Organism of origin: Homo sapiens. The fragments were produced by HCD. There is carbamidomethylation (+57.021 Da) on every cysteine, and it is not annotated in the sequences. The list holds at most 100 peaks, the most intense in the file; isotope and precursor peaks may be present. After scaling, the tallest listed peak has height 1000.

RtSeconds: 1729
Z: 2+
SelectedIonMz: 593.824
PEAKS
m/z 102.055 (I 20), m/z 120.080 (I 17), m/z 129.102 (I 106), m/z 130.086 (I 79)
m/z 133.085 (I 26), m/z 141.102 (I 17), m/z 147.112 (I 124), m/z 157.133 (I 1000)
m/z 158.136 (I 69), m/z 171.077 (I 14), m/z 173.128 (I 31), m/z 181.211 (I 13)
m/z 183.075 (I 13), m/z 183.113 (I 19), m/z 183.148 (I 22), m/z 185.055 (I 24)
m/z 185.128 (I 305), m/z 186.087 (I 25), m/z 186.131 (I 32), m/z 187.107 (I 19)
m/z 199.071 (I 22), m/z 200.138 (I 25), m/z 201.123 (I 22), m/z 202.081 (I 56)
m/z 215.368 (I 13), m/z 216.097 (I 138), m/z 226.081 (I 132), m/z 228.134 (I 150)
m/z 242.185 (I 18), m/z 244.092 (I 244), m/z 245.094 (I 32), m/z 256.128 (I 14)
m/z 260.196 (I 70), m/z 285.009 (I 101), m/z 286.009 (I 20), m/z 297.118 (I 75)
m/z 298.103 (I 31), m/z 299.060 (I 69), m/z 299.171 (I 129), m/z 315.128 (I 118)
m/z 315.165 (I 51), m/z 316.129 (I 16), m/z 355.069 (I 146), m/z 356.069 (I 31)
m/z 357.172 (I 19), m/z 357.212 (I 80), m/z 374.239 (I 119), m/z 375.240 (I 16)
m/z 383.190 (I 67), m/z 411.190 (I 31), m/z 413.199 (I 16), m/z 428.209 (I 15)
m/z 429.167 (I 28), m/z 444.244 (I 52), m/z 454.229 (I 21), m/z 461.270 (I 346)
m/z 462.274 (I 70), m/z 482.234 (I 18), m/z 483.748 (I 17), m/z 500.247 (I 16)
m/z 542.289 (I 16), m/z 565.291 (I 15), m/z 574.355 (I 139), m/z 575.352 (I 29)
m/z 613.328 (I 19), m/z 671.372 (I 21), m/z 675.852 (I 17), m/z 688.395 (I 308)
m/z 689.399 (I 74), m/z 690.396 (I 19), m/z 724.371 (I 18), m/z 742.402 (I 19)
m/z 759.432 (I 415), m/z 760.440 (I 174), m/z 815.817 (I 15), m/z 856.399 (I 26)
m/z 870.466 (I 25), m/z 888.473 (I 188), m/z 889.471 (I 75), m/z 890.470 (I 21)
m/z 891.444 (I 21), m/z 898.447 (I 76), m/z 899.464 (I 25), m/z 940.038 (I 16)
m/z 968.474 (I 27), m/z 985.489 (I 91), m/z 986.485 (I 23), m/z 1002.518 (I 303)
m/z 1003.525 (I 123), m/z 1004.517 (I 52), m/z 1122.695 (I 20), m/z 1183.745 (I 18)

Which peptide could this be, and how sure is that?
ALNEANLSNLK
Certainty: 0.99

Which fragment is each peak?
  157.133 a2
  759.432 y7
  461.270 y4
  688.395 y6
  185.128 b2
  1002.518 y9
  244.092 internal NE
  888.473 y8
  760.440 y7 isotope
  228.134 internal LN
  574.355 y5
  216.097 internal NE-CO
  226.081 internal NE-H2O
  299.171 b3
  147.112 y1
  1003.525 y9 isotope
  374.239 y3
  315.128 internal NEA
  129.102 y1-H2O
  985.489 y9-NH3
  357.212 y3-NH3
  130.086 y1-NH3
  297.118 internal NEA-H2O
  889.471 y8 isotope
  689.399 y6 isotope
  260.196 y2
  462.274 y4 isotope
  158.136 a2 isotope
  202.081 internal SN
  444.244 y4-NH3
  315.165 internal NLS
  186.131 b2 isotope
  245.094 internal NE isotope
  173.128 internal LS-CO
  411.190 b4-NH3
  200.138 internal LN-CO
  186.087 internal AN
  870.466 y8-H2O
  986.485 y9-NH3 isotope
  201.123 internal LS
  671.372 y6-NH3
  890.470 y8 2nd isotope
  102.055 imm(E)
  742.402 y7-NH3
  690.396 y6 2nd isotope
  183.113 internal LS-H2O
  242.185 y2-H2O
  316.129 internal NEA isotope
  375.240 y3 isotope
  428.209 b4

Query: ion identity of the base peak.
m/z 157.133 is assigned as a2, that is, the first 2 residues (AL), charge 1+, minus CO.